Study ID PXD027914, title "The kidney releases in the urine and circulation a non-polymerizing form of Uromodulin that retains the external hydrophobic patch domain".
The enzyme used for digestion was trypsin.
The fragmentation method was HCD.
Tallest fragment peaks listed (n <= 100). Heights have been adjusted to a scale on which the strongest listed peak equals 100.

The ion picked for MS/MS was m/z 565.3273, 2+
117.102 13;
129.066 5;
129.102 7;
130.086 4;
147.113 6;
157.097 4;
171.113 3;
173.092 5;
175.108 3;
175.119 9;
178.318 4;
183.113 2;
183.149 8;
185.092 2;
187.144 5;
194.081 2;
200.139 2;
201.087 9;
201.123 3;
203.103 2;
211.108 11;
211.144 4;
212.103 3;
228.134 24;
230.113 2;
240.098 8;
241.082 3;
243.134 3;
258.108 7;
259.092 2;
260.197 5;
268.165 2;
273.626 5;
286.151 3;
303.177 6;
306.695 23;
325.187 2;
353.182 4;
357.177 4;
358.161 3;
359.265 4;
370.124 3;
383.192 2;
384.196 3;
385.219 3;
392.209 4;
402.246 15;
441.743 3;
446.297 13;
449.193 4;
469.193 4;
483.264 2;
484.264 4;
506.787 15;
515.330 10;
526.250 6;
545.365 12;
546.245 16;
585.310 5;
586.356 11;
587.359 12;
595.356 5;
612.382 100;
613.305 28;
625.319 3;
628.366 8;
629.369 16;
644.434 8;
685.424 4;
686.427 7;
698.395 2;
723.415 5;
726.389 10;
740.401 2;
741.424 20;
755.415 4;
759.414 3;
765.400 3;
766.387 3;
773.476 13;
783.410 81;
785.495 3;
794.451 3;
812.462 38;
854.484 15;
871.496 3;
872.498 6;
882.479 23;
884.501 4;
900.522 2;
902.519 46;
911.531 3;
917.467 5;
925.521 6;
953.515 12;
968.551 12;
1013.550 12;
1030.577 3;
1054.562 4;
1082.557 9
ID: VQEEVVSVLK
Probability correct: 99%
Mods: none
Formula: C50H88N12O17
Theoretical neutral mass: 1128.6390 Da
Mass error: +0.9 ppm
Share of listed intensity explained: 22%
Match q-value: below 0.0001
Observed mass: 1128.640 Da
Labelled peaks: 129.102 -> y1-H2O | 130.086 -> y1-NH3 | 147.113 -> y1 | 200.139 -> a2 | 211.108 -> b2-NH3 | 228.134 -> b2 | 260.197 -> y2 | 357.177 -> b3 | 358.161 -> int. EEV | 359.265 -> y3 | 446.297 -> y4 | 469.193 -> b4-NH3 | 506.787 -> y9-H2O++ | 545.365 -> y5 | 644.434 -> y6 | 773.476 -> y7 | 884.501 -> y8-H2O | 902.519 -> y8 | 1013.550 -> y9-NH3 | 1030.577 -> y9
Further peaks fit a co-eluting peptide: NRVNELGVAEPIVQR, charge 3, m/z 565.32; its peaks: 175.119 -> y1 | 303.177 -> y2 | 402.246 -> y3 | 484.264 -> b4 | 515.330 -> y4 | 612.382 -> y5 | 613.305 -> b5 | 726.389 -> b6 | 741.424 -> y6 | 783.410 -> b7 | 812.462 -> y7 | 882.479 -> b8 | 911.531 -> y8 | 953.515 -> b9 | 968.551 -> y9 | 1082.557 -> b10